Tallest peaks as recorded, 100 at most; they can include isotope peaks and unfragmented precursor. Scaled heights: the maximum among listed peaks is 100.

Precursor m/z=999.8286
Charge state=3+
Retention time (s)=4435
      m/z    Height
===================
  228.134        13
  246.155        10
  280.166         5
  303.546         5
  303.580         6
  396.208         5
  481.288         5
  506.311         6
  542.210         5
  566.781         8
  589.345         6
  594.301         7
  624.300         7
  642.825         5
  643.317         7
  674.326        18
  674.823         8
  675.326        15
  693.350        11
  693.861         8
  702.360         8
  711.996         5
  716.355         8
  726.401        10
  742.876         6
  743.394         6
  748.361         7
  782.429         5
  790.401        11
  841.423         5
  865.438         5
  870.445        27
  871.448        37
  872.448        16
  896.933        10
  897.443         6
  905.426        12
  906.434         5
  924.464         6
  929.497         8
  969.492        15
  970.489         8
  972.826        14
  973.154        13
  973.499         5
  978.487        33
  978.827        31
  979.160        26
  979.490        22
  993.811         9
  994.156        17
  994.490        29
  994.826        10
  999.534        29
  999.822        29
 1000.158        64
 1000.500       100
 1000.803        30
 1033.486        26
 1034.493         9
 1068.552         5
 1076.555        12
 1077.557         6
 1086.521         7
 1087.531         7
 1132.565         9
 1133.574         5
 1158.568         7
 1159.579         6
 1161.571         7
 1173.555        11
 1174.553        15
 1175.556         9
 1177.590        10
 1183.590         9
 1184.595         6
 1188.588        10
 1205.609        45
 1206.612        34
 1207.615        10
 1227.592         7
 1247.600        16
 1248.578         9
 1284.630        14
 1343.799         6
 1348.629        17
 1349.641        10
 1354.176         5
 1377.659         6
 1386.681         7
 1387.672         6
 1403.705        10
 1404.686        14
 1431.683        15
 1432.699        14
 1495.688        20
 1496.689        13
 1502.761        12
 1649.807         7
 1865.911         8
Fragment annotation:
- b2, 228.134
- y2, 246.155
- b4, 481.288
- y4, 506.311
- y9++, 566.781
- y5-CH4SO, 589.345
- b10-H2O++, 594.301
- y10++, 624.300
- b11-H2O++, 642.825
- b11-NH3++, 643.317
- b12-H2O++, 693.350
- b12++, 702.360
- y12-CH4SO++, 716.355
- y6-CH4SO, 726.401
- b13-H2O++, 742.876
- y12++, 748.361
- b7, 782.429
- y6, 790.401
- y15++, 896.933
- y7, 905.426
- y7 isotope, 906.434
- b16-H2O++, 924.464
- b8, 929.497
- y8-CH4SO, 969.492
- y8-CH4SO isotope, 970.489
- precursor-CH4SO+++, 978.487
- precursor-CH4SO+++ isotope, 978.827
- precursor-CH4SO+++ 2nd isotope, 979.160
- precursor-CH4SO+++ 3rd isotope, 979.490
- precursor-H2O+++, 993.811
- precursor+++, 999.822
- precursor+++ isotope, 1000.158
- precursor+++ 2nd isotope, 1000.500
- y8, 1033.486
- y8 isotope, 1034.493
- y9-CH4SO, 1068.552
- b9, 1076.555
- b9 isotope, 1077.557
- y9, 1132.565
- y9 isotope, 1133.574
- y19-NH3++, 1173.555
- y10-CH4SO, 1183.590
- y10-CH4SO isotope, 1184.595
- b10-NH3, 1188.588
- b10, 1205.609
- b10 isotope, 1206.612
- b10 2nd isotope, 1207.615
- y11-CH4SO, 1284.630
- y11, 1348.629
- y11 isotope, 1349.641
- b12-NH3, 1386.681
- b12, 1403.705
- y12, 1495.688
- y12 isotope, 1496.689
- b13, 1502.761
- b16, 1865.911
Putative peptide: QVPRPGFFFEPTVFTDVQDHM(+15.99)FIAR (0.99)
Mods: oxidation on M21
Molecular formula: C140H201N35O37S
Theoretical neutral mass: 2996.4643 Da
Precursor mass error: -0.1 ppm
Intensity explained: 62%
Bond coverage: 16 of 24
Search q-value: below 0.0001
Source protein: 10-formyltetrahydrofolate dehydrogenase (ALDH1L1, E1BMG9)
Taxon: Bos taurus
Observed mass: 2996.464 Da

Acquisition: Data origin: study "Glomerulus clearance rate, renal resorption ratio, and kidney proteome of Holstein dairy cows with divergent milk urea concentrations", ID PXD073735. The sample was obtained from Bos taurus. Experimental condition: strain: German Holstein; material: kidney cortex and medulla; medium: total mixed ration, 15% crude protein. Protein digestion was performed with trypsin. Spectra from Q Exactive HF.